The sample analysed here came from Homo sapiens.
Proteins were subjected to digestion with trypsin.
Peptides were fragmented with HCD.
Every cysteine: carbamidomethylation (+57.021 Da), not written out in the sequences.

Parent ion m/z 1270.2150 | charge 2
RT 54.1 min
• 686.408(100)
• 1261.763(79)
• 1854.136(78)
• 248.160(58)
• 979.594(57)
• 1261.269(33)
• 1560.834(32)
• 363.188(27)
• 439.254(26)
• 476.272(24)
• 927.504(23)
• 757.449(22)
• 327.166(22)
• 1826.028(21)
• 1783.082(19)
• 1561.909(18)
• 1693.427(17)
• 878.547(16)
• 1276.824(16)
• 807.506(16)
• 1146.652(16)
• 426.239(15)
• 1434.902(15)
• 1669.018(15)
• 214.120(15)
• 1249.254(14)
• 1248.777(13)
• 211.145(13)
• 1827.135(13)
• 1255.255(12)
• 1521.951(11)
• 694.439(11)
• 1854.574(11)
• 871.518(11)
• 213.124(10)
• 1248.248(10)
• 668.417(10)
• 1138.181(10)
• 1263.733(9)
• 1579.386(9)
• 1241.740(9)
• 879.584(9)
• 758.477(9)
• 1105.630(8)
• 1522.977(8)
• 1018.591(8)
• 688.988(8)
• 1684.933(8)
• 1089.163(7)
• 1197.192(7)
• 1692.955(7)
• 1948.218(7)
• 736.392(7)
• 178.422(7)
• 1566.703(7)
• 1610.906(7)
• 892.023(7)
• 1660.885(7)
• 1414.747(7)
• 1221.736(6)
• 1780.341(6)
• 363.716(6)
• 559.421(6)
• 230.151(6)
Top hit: VPLREVLATPSLSASFNAPLLDTK
P(correct): 90%
Runners-up: none
PTMs: none
Elemental formula: C115H191N29O35
Monoisotopic mass: 2538.4057 Da
Protein match: Dysferlin (DYSF, O75923)
Protein positions: 86-109
Organism: Homo sapiens
Order not shown by the fragments: V1-L7, P10-N17, P19-L20, T23-K24
Fragment assignments: 230.151 y2-H2O+ | 248.160 y2+ | 363.188 y3+ | 439.254 internal-PLLD | 476.272 y4+ | 686.408 y6+ | 757.449 y7+ | 807.506 b7+ | 878.547 b8+ | 927.504 b18++ | 979.594 b9+ | 1560.834 y15+